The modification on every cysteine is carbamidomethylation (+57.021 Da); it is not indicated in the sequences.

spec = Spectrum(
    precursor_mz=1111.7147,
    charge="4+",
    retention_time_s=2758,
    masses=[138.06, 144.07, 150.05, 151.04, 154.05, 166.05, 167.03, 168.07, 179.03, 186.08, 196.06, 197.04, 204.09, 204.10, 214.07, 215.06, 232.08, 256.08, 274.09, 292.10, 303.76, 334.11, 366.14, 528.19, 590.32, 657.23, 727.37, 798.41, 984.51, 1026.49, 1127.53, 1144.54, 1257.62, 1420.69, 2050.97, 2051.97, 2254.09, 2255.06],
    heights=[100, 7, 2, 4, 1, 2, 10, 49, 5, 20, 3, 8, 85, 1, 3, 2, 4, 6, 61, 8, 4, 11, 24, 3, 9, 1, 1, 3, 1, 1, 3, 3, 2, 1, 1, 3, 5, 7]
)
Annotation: nothing assigned
Putative peptide: none found

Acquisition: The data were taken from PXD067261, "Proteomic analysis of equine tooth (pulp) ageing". Source organism: Equus caballus. Recorded for this sample: material: dental pulp of cheek tooth; extract: guanidine hydrochloride extract. The digest was prepared with trypsin. Spectrometer: Q Exactive HF.